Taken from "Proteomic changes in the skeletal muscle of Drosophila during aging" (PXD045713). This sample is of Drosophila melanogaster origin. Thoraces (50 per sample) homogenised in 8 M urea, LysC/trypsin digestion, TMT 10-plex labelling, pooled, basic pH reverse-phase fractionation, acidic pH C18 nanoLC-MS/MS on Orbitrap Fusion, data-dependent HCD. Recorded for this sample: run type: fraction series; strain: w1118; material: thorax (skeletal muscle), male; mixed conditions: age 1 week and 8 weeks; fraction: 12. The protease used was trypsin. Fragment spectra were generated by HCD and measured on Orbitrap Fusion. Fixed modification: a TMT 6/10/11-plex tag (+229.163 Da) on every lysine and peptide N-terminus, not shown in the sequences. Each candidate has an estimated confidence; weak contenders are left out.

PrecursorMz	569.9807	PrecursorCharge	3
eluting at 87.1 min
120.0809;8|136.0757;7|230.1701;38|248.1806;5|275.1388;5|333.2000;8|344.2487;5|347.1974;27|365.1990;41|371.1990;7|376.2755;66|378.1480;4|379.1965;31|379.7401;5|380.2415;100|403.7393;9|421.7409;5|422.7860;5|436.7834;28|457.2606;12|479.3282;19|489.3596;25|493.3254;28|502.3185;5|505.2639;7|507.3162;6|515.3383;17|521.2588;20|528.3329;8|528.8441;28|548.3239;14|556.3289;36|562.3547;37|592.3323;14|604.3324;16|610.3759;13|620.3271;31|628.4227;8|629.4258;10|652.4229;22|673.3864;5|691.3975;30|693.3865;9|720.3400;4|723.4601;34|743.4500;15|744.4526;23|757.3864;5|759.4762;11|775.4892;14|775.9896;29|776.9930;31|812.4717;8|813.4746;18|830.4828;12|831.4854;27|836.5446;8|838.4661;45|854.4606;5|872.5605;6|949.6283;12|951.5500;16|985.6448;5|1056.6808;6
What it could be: {"SGM[+15.9949]VHLFEWK": "almost certain, 99%"}
Mods: oxidation on M3
Calculated monoisotopic mass: 1706.9220 Da
Error: -1.0 ppm
Matched intensity: 35%
Measured neutral mass: 1706.920 Da
Interpreted peaks: 120.0809 immonium F, 230.1701 intact tag, 376.2755 y1, 379.1965 b5^2, 457.2606 b3-CH4SO, 521.2588 b3, 556.3289 b4-CH4SO, 562.3547 y2, 592.3323 a4, 620.3271 b4, 673.3864 y3-H2O, 691.3975 y3, 693.3865 b5-CH4SO, 757.3864 b5, 838.4661 y4, 951.5500 y5